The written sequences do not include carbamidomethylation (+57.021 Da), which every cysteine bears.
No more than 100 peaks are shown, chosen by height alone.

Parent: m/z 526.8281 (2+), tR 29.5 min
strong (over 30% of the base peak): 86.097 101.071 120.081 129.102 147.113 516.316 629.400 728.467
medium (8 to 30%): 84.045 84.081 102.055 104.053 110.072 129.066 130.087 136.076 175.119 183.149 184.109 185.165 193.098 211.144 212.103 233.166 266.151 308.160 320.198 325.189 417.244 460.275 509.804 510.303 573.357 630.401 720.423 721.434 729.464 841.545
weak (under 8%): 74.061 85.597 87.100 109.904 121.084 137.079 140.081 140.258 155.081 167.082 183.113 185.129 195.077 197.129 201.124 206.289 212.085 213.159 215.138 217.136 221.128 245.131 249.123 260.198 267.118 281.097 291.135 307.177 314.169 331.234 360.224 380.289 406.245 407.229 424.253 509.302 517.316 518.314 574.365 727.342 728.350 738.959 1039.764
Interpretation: NPLVIVGGGVK
Match confidence: high, 99%
Mods: none; Calculated mass: 1051.6390 Da; Bonds covered: 7 of 10; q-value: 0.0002; Protein: Thiamine pyrophosphate enzyme, central domain protein (ANACAC_03486, B0MIN1); Protein positions: 233-243; Protein's organism: Anaerostipes caccae; Neutral mass: 1051.642 Da
Fragment annotation:
84.08	imm. K-NH3
86.10	imm. L/I
87.10	imm. L/I 13C
129.10	y1-H2O
130.09	y1-NH3
147.11	y1
183.15	int. PL-CO
184.11	a2
185.17	int. LV-CO
195.08	b2-NH3
211.14	int. PL
212.10	b2
213.16	int. LV
307.18	b3-H2O
308.16	b3-NH3
325.19	b3
360.22	y4
406.25	b4-H2O
407.23	b4-NH3
417.24	y5
424.25	b4
516.32	y6
517.32	y6 13C
629.40	y7
630.40	y7 13C
728.47	y8
729.46	y8 13C
841.55	y9

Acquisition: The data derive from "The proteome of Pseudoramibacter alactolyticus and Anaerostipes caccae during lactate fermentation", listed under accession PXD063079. The study covers Anaerostipes caccae and Pseudoramibacter alactolyticus. Sample details: material: cells; time: mid-exponential phase. Digestion of the proteins employed trypsin. Setup: Q Exactive, HCD.